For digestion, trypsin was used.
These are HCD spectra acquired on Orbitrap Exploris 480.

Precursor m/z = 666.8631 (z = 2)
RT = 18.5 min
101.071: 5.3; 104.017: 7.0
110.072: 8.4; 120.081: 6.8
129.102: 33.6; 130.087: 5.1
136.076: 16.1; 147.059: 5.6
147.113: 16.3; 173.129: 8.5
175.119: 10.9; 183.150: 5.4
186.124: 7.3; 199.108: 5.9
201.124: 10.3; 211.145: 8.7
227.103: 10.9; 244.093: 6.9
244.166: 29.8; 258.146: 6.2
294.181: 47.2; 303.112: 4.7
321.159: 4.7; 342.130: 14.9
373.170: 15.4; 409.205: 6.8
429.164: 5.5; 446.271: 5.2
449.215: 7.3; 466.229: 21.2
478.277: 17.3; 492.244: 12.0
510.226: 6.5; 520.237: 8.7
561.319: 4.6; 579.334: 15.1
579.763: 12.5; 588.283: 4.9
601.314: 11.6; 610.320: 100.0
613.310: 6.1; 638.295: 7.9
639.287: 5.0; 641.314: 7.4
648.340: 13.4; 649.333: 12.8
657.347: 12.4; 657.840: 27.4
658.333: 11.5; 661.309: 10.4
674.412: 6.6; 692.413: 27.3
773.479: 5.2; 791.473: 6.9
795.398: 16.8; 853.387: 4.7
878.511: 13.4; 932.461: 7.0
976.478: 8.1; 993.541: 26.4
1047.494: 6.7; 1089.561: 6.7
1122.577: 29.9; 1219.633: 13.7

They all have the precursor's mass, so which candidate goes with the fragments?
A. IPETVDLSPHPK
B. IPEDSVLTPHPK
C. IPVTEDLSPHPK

IPEDSVLTPHPK, listed as B.

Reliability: secure, 99%
Annotation: 147.113 is y1; 244.166 is y2; 478.277 is y4; 692.413 is y6; 791.473 is y7; 878.511 is y8; 993.541 is y9; 1122.577 is y10; 1219.633 is y11; 610.320 is y11 2+; 211.145 is b2; 641.314 is b6; 1089.561 is b10; 129.102 is y1-H2O; 130.087 is y1-NH3; 561.319 is y5-H2O; 601.314 is y11-H2O 2+; 183.150 is a2; 199.108 is internal-TP; 227.103 is internal-PE; 342.130 is internal-PED; 429.164 is internal-PEDS; 110.072 is immonium H